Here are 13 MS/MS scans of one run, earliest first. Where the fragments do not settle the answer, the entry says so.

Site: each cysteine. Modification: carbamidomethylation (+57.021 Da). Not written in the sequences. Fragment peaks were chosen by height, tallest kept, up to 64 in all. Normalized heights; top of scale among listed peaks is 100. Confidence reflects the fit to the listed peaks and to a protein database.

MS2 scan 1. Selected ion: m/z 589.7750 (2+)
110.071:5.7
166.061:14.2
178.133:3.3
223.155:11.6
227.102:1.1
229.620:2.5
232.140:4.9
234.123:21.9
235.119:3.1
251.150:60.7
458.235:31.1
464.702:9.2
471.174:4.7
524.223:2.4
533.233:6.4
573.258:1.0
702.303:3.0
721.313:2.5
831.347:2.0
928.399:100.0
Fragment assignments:
232.140  y2 +GR
458.235  y4 +PE
573.258  y5 +D
702.303  y6 +E
831.347  y7 +E
928.399  y8 +P
464.702  y8(2+)
533.233  y9(2+) +H
251.150  b2 +LH
721.313  b6
524.223  y9-18(2+)
223.155  a2
227.102  internal PE
235.119  internal HP
471.174  internal PEED
110.071  imm(H)
Leading candidate: LHPEEDPEGR
Confidence in the match: 0.99
Other contenders: nothing close
Calculated mass: 1177.5364 Da; Organism: Homo sapiens; Measured neutral mass: 1177.535 Da

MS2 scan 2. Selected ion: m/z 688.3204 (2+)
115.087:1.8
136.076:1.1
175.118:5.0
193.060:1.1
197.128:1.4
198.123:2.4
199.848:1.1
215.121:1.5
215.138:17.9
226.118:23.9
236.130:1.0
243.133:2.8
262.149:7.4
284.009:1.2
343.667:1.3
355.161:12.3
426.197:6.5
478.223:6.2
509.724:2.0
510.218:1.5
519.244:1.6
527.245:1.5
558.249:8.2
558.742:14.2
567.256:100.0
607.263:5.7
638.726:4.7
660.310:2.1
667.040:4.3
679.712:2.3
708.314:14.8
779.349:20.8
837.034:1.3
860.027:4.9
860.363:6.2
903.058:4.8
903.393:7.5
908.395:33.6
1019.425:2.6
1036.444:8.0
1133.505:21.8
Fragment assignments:
175.118  y1 +R
262.149  y2 +S
478.223  y4 +SE
607.263  y5 +E
708.314  y6 +T
779.349  y7 +A
908.395  y8 +E
1036.444  y9 +Q
1133.505  y10 +P
567.256  y10(2+)
243.133  b2 +Q[Deamidated]L
1019.425  y9-17
509.724  y9-18(2+)
510.218  y9-17(2+)
558.249  y10-18(2+)
558.742  y10-17(2+)
215.138  a2
198.123  internal PQ-28
226.118  internal PQ
355.161  internal PQE
426.197  internal PQEA
527.245  internal PQEAT
Leading candidate: Q[Deamidated]LPQEATESESR
Confidence in the match: 0.99
Other contenders: nothing close
Calculated mass: 1374.6263 Da; Organism: Homo sapiens; Measured neutral mass: 1374.626 Da

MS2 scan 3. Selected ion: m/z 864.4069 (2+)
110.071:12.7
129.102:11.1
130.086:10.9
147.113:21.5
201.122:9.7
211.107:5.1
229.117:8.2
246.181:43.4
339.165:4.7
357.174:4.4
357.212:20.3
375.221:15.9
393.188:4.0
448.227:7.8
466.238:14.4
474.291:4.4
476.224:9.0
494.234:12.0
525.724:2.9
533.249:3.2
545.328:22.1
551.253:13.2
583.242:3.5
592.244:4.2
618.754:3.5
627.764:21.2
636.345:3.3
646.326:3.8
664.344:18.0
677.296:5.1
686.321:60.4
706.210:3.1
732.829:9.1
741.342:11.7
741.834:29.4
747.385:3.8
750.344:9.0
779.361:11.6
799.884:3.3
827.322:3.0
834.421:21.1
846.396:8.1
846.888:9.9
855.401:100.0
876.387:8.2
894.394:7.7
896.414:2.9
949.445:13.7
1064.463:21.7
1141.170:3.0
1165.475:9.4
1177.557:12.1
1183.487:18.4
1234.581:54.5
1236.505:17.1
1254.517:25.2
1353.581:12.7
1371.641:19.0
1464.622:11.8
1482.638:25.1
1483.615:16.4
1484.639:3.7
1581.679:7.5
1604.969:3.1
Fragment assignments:
147.113  y1 +K
246.181  y2 +V
375.221  y3 +E
474.291  y4 +V
545.328  y5 +A
747.385  y7 +SD
834.421  y8 +S
949.445  y9 +D
1064.463  y10 +D
1177.557  y11 +I
1234.581  y12 +G
1371.641  y13 +H
686.321  y13(2+)
750.344  y14(2+) +Q
799.884  y15(2+) +V
229.117  b2 +EV
357.174  b3 +Q
494.234  b4 +H
551.253  b5 +G
664.344  b6 +I
779.361  b7 +D
894.394  b8 +D
1183.487  b11 +SSD
592.244  b11(2+)
1254.517  b12 +A
627.764  b12(2+)
1353.581  b13 +V
677.296  b13(2+)
1482.638  b14 +E
1581.679  b15 +V
129.102  y1-18
130.086  y1-17
357.212  y3-18
741.342  y14-18(2+)
211.107  b2-18
339.165  b3-18
476.224  b4-18
533.249  b5-18
646.326  b6-18
876.387  b8-18
525.724  b10-18(2+)
1165.475  b11-18
583.242  b11-18(2+)
1236.505  b12-18
618.754  b12-18(2+)
1464.622  b14-18
201.122  a2
466.238  a4
636.345  a6
855.401  precursor-18(2+)
110.071  imm(H)
Leading candidate: EVQHGIDDSSDAVEVK
Confidence in the match: 0.99
Other contenders: nothing close
Calculated mass: 1726.8010 Da; Organism: Homo sapiens; Measured neutral mass: 1726.799 Da

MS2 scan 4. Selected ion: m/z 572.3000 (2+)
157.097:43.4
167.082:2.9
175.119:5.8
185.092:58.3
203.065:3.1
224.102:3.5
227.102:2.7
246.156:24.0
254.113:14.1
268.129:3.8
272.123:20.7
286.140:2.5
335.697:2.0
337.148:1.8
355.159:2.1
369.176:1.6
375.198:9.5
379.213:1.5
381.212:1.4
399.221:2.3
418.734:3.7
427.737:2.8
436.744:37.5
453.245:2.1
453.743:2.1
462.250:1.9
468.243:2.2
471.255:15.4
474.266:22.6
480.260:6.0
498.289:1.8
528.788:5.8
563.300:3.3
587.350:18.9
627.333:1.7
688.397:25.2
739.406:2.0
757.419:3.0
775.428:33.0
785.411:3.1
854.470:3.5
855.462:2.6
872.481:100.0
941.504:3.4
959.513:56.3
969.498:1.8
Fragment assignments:
175.119  y1 +R
246.156  y2 +A
375.198  y3 +E
474.266  y4 +V
587.350  y5 +L
688.397  y6 +T
775.428  y7 +S
872.481  y8 +P
436.744  y8(2+)
959.513  y9 +S
480.260  y9(2+)
528.788  y10(2+) +P
185.092  b2 +SP
272.123  b3 +S
369.176  b4 +P
335.697  y6-18(2+)
757.419  y7-18
379.213  y7-18(2+)
854.470  y8-18
855.462  y8-17
427.737  y8-18(2+)
941.504  y9-18
471.255  y9-18(2+)
167.082  b2-18
254.113  b3-18
157.097  a2
563.300  precursor-18(2+)
268.129  internal PST-18
286.140  internal PST
399.221  internal PSTL
498.289  internal PSTLV
627.333  internal PSTLVE
Leading candidate: SPSPSTLVEAR
Confidence in the match: 0.90
Other contenders: nothing close
Calculated mass: 1142.5932 Da; Organism: Homo sapiens; Measured neutral mass: 1142.585 Da

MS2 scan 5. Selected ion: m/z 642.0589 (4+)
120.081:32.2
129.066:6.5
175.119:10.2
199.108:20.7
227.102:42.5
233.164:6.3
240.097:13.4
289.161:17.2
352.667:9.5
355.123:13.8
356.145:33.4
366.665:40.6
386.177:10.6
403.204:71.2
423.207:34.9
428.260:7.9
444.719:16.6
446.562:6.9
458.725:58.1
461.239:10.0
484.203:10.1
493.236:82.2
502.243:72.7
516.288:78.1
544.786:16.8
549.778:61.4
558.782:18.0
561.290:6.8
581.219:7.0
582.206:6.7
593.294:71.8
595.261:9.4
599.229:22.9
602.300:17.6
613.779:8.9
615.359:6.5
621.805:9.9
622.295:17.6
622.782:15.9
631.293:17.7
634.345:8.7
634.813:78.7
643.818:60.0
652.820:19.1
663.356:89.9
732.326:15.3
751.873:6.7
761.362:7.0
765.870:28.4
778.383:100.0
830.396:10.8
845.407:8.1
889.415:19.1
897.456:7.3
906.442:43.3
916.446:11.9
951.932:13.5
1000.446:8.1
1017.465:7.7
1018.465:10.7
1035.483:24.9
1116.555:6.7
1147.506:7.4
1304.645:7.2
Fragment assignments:
175.119  y1 +R
289.161  y2 +N
403.204  y3 +N
516.288  y4 +I
663.356  y5 +F
778.383  y6 +D
906.442  y7 +Q
1035.483  y8 +E
631.293  y10(2+) +PE
595.261  b5
732.326  b6 +H
366.665  b6(2+)
845.407  b7 +L
423.207  b7(2+)
916.446  b8 +A
458.725  b8(2+)
502.243  b9(2+) +S
1116.555  b10 +I
558.782  b10(2+)
602.300  b11(2+) +S
1304.645  b12 +T
652.820  b12(2+)
765.870  b14(2+) +PE
830.396  b15(2+) +E
951.932  b17(2+) +QD
386.177  y3-17
761.362  y6-17
889.415  y7-17
444.719  y7-18(2+)
1017.465  y8-18
1018.465  y8-17
1147.506  y9-17
622.782  y10-17(2+)
493.236  b9-18(2+)
549.778  b10-18(2+)
593.294  b11-18(2+)
643.818  b12-18(2+)
129.066  internal GA
199.108  internal TP
227.102  internal PE
356.145  internal PEE
484.203  internal PEEQ
599.229  internal PEEQD
120.081  imm(F)
Leading candidate: RM[Oxidation]YGAHLASISTPEEQDFINNR
Confidence in the match: 0.99
Other contenders: nothing close
Calculated mass: 2564.2078 Da; Organism: Homo sapiens; Measured neutral mass: 2564.206 Da

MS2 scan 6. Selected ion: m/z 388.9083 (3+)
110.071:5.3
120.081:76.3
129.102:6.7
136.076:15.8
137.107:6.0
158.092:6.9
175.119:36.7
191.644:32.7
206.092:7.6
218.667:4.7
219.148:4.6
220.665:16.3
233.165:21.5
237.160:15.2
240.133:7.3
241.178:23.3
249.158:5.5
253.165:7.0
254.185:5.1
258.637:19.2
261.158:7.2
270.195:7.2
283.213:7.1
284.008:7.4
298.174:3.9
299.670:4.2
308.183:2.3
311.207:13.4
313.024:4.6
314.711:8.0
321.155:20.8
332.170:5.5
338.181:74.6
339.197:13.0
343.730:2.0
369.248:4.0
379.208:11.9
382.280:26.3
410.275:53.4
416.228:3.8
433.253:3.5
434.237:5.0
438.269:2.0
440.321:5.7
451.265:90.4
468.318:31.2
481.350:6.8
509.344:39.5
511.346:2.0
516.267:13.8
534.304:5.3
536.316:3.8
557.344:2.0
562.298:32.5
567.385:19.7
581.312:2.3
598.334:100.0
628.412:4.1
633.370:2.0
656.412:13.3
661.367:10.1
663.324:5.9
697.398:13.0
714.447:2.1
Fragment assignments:
175.119  y1 +R
338.181  y2 +Y
451.265  y3 +I
598.334  y4 +F
299.670  y4(2+)
697.398  y5 +V
158.092  y1-17
321.155  y2-17
433.253  y3-18
434.237  y3-17
581.312  y4-17
233.165  internal FI-28
261.158  internal FI
120.081  imm(F)
136.076  imm(Y)
Leading candidate: [Acetyl]-LRRVFIYR
Confidence in the match: 0.90
Other contenders: nothing close
Calculated mass: 1163.6927 Da; Organism: Homo sapiens; Measured neutral mass: 1163.703 Da

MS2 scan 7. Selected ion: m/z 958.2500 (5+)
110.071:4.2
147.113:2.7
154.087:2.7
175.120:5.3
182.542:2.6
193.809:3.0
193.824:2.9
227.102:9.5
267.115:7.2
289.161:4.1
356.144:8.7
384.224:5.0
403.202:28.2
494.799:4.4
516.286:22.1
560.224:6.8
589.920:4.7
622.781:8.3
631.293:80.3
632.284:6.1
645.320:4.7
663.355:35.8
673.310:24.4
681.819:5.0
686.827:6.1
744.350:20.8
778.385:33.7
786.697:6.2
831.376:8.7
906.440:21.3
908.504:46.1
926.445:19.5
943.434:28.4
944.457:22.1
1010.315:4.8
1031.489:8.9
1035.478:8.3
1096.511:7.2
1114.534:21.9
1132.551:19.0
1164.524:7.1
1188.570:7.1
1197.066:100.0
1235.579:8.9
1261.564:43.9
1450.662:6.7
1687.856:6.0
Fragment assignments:
175.120  y1 +R
289.161  y2 +N
403.202  y3 +N
516.286  y4 +I
663.355  y5 +F
778.385  y6 +D
906.440  y7 +Q
1035.478  y8 +E
1164.524  y9 +E
1261.564  y10 +P
631.293  y10(2+)
681.819  y11(2+) +T
1197.066  y21(2+)
622.781  y10-17(2+)
673.310  y11-17(2+)
944.457  b7-18
1188.570  b9-17
1031.489  b16-17(2+)
227.102  internal PE
356.144  internal PEE
110.071  imm(H)
Leading candidate: [Acetyl]-YKHFSTRRSWEEAETQCRMYGAHLASISTPEEQDFINNR
Confidence in the match: 0.90
Other contenders: nothing close
Calculated mass: 4786.2041 Da; Organism: Homo sapiens; Measured neutral mass: 4786.214 Da

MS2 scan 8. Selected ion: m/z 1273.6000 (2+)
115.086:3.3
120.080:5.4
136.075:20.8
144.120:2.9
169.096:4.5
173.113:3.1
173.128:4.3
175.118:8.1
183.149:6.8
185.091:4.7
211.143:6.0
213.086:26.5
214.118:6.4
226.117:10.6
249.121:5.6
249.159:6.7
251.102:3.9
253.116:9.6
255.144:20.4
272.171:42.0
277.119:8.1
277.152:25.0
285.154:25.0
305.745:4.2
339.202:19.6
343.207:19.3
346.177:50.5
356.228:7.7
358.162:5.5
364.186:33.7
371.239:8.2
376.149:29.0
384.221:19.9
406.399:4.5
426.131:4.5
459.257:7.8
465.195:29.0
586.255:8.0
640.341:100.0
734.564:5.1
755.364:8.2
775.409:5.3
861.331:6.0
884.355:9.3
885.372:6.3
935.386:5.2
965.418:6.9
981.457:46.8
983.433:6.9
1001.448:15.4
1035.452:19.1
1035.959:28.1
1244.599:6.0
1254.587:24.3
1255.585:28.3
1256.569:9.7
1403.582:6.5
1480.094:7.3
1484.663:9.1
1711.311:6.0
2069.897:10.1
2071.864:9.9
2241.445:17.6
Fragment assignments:
175.118  y1 +R
272.171  y2 +P
343.207  y3 +A
640.341  y6 +PAE
755.364  y7 +D
981.457  y9 +PE
1256.569  y12 +SST
1484.663  y16
2069.897  y21
1035.452  y21(2+)
277.152  b2 +IY
364.186  b3 +S
255.144  y2-17
346.177  b3-18
459.257  b4-18
249.159  a2
169.096  internal PA
183.149  internal IP-28
185.091  internal DP-28
211.143  internal IP
213.086  internal DP
251.102  internal YS
586.255  internal PIMED
136.075  imm(Y)
1035.959  y21(2+) M+1
Leading candidate: IYSIPIMEDGGGGSSTPEDPAEAPR
Confidence in the match: 0.90
Other contenders: nothing close
Calculated mass: 2545.1642 Da; Organism: Homo sapiens; Measured neutral mass: 2545.185 Da

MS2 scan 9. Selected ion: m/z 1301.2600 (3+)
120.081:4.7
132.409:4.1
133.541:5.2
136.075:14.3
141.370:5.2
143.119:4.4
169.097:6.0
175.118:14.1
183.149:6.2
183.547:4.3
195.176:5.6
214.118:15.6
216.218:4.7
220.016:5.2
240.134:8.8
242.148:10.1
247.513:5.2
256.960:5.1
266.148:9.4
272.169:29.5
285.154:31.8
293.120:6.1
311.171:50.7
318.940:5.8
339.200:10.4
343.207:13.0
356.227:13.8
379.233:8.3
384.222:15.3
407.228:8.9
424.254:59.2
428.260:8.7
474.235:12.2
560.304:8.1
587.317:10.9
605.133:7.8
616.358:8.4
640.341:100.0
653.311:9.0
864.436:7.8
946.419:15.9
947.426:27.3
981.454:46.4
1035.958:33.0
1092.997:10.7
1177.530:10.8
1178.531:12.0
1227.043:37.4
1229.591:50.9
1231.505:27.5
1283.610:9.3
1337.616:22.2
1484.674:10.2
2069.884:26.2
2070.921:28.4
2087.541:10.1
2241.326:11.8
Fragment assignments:
175.118  y1 +R
272.169  y2 +P
343.207  y3 +A
981.454  y9
1484.674  y16
2069.884  y21
1337.616  y27(2+)
339.200  b3 +LPQ
640.341  b6 +EAT
1229.591  b23-17(2+)
183.149  a2
242.148  internal GAI
136.075  imm(Y)
Leading candidate: LPQEATESESRGAIYSIPIMEDGGGGSSTPEDPAEAPR
Confidence in the match: 0.60
Other contenders: nothing close
Measured neutral mass: 3900.758 Da

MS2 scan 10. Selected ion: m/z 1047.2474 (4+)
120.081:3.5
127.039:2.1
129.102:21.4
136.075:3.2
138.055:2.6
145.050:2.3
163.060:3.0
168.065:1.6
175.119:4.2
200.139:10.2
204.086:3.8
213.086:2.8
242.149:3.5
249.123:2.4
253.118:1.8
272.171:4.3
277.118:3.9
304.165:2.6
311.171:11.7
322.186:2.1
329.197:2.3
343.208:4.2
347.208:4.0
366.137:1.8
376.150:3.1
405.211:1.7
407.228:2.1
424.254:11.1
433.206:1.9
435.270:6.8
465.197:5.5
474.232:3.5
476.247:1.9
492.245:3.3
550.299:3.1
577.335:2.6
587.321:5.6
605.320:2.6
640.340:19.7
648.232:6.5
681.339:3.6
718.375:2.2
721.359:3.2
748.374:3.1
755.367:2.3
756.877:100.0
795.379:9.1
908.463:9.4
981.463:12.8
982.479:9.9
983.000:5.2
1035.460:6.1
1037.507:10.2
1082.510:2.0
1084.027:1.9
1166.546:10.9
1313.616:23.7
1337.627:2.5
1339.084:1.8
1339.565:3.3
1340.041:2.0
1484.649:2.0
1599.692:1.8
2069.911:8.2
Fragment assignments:
175.119  y1 +R
272.171  y2 +P
343.208  y3 +A
640.340  y6 +PAE
755.367  y7 +D
981.463  y9 +PE
1082.510  y10 +T
1484.649  y16
1599.692  y17 +D
2069.911  y21
1035.460  y21(2+)
1337.627  y27(2+)
756.877  b13(2+)
129.102  a1
213.086  internal DP
242.149  internal QL
405.211  internal GAIY
136.075  imm(Y)
Leading candidate: [Carbamyl]-LQLPQEATESESRGAIYSIPIMEDGGGGSSTPEDPAEAPR
Confidence in the match: 0.90
Other contenders: nothing close
Calculated mass: 4184.9444 Da; Organism: Homo sapiens; Measured neutral mass: 4184.960 Da

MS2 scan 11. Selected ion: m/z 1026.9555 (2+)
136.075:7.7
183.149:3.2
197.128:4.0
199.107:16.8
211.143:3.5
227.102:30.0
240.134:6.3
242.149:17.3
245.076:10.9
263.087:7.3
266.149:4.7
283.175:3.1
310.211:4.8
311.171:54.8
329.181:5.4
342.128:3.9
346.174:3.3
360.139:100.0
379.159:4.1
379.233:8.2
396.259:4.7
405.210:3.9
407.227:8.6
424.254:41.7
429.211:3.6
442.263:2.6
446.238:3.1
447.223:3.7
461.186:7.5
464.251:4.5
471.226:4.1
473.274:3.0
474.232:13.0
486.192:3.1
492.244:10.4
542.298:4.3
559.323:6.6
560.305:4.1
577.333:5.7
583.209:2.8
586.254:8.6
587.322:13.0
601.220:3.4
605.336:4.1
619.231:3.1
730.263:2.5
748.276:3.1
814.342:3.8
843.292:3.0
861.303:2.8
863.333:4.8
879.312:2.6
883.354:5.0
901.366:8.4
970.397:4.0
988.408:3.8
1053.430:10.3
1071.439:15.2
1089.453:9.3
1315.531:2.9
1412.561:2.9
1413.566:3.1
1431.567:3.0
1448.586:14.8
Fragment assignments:
263.087  y2 +ED
360.139  y3 +P
461.186  y4 +T
863.333  y10
1448.586  y15
242.149  b3 +GAI
405.210  b4 +Y
492.244  b5 +S
245.076  y2-18
342.128  y3-18
474.232  b5-18
587.322  b6-18
464.251  a5
471.226  internal PIME
586.254  internal PIMED
136.075  imm(Y)
Leading candidate: GAIYSIPIMEDGGGGSSTPED
Confidence in the match: 0.90
Other contenders: nothing close
Calculated mass: 2051.8994 Da; Organism: Homo sapiens; Measured neutral mass: 2051.896 Da

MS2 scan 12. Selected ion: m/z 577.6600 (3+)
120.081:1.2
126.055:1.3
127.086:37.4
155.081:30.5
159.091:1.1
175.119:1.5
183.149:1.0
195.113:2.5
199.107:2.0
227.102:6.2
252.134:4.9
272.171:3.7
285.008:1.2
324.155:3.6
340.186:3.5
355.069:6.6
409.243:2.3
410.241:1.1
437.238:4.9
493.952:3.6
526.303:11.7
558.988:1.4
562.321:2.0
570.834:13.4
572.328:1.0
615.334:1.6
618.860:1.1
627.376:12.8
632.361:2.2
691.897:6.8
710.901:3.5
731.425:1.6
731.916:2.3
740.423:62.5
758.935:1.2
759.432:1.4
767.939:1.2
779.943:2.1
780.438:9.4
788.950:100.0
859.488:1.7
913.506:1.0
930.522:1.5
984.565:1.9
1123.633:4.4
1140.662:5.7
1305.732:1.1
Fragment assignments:
175.119  y1 +R
272.171  y2 +P
632.361  y5 +FGR
731.425  y6 +V
859.488  y7 +Q
930.522  y8 +A
1140.662  y10 +PL
570.834  y10(2+)
627.376  y11(2+) +L
691.897  y12(2+) +E
740.423  y13(2+) +P
493.952  y13(3+)
788.950  y14(2+) +P
526.303  y14(3+)
155.081  b2 +GP
252.134  b3 +P
615.334  y5-17
913.506  y8-17
1123.633  y10-17
562.321  y10-17(2+)
618.860  y11-17(2+)
731.916  y13-17(2+)
779.943  y14-18(2+)
780.438  y14-17(2+)
127.086  a2
195.113  internal PP
199.107  internal PE-28
227.102  internal PE
324.155  internal PPE
340.186  internal PEL
410.241  internal PLAQ
437.238  internal PPEL
120.081  imm(F)
Leading candidate: GPPPELPLAQVFGRPR
Confidence in the match: 0.99
Other contenders: nothing close
Calculated mass: 1729.9628 Da; Organism: Homo sapiens; Measured neutral mass: 1729.958 Da

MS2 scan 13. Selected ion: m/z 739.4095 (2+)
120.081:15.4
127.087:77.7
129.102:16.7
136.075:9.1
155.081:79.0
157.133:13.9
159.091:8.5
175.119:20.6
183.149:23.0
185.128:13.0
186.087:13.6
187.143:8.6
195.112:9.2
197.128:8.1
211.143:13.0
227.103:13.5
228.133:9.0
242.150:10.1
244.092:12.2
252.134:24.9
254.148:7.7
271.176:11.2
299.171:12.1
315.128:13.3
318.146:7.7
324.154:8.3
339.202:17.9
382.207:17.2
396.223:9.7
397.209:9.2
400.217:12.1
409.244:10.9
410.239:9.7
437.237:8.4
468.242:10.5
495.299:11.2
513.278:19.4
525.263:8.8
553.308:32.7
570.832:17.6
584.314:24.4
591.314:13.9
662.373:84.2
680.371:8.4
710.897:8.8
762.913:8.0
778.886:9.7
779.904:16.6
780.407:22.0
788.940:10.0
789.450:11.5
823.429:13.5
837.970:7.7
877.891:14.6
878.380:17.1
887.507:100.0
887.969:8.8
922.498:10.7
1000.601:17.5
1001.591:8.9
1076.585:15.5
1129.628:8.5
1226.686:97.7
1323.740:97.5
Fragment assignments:
175.119  y1 +R
887.507  y8
1000.601  y9 +L
1129.628  y10 +E
1226.686  y11 +P
1323.740  y12 +P
662.373  y12(2+)
710.897  y13(2+) +P
155.081  b2 +GP
252.134  b3 +P
591.314  b6 +PEL
127.087  a2
157.133  internal LA-28
183.149  internal LP-28
185.128  internal LA
195.112  internal PP
211.143  internal LP
227.103  internal PE
228.133  internal QV
299.171  internal AQV
324.154  internal PPE
410.239  internal PLAQ
437.237  internal PPEL
120.081  imm(F)
Leading candidate: GPPPELPLAQVFGR
Confidence in the match: 0.99
Other contenders: nothing close
Calculated mass: 1476.8089 Da; Organism: Homo sapiens; Measured neutral mass: 1476.804 Da

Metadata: Sample organism: Homo sapiens. Fragmented using HCD.